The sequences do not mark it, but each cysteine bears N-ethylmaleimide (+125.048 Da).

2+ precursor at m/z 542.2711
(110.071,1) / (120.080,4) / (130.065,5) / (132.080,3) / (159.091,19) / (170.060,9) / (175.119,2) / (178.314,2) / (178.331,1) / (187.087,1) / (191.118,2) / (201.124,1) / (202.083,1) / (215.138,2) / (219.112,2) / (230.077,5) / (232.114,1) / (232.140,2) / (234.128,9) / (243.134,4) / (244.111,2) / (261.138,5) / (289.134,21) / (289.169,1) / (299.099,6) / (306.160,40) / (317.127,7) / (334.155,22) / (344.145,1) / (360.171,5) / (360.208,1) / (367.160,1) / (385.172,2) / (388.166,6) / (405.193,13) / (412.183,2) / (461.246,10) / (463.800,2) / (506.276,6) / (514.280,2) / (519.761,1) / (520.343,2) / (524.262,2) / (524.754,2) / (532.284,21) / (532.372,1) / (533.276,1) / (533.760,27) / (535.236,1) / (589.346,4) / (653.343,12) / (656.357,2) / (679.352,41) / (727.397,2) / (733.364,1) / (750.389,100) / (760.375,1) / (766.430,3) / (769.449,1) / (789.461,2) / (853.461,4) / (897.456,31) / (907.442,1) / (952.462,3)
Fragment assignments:
- y1, 175.119
- y2, 232.140
- y4, 461.246
- y5, 532.284
- y6, 679.352
- y7, 750.389
- y8, 897.456
- b2, 334.155
- b3, 405.193
- y7-NH3, 733.364
- a2, 306.160
- parent-NH3 2+, 533.760
- int(FA-CO), 191.118
- int(FA), 219.112
- immonium F, 120.080
- immonium W, 159.091
Putative peptide: WFAFATQGR
P(correct): 99%
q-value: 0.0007
Observed mass: 1082.528 Da

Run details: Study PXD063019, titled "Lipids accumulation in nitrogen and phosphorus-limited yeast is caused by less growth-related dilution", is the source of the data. The study's record names Yarrowia lipolytica and Rhodotorula toruloides. Sample conditions: strain: IFO0880; material: cells; method: label-free data-dependent acquisition, Orbitrap Fusion Lumos. enzyme=trypsin. Acquired with HCD fragmentation.